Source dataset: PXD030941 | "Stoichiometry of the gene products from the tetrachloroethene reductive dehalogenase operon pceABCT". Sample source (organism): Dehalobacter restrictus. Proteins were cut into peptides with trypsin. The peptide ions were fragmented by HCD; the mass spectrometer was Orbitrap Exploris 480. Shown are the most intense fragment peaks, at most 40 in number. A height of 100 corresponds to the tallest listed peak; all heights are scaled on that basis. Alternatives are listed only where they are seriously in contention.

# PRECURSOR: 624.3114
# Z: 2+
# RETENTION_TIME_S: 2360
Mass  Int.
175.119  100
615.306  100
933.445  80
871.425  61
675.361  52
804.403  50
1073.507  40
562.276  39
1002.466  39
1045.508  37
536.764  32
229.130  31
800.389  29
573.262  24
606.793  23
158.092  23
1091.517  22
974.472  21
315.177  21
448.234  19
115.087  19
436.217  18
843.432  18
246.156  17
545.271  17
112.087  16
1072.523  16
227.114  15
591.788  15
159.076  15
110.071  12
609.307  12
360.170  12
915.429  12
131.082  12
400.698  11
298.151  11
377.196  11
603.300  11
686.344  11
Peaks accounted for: y1+ at 175.119, y2+ at 246.156, y3+ at 377.196, y4+ at 448.234, y5+ at 562.276, y6+ at 675.361, y7+ at 804.403, y8+ at 933.445, y9++ at 545.271, b2+ at 159.076, b3+ at 315.177, b5+ at 573.262, b6+ at 686.344, b7+ at 800.389, b7++ at 400.698, b8+ at 871.425, b8++ at 436.217, b9+ at 1002.466, b10+ at 1073.507, y1-NH3+ at 158.092, y2-NH3+ at 229.130, y3-NH3+ at 360.170, y8-H2O+ at 915.429, y9-NH3+ at 1072.523, y9-NH3++ at 536.764, b3-NH3+ at 298.151, a2+ at 131.082, a8+ at 843.432, a9+ at 974.472, a10+ at 1045.508, precursor-H2O++ at 615.306, immonium R-NH3 at 112.087
Best match: ASREELNAMAR 99%
PTMs: none | Calculated monoisotopic mass: 1246.6088 Da | Share of listed intensity explained: 88% | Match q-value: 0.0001 | Neutral mass: 1246.608 Da | Residues the ladder does not order: A1-S2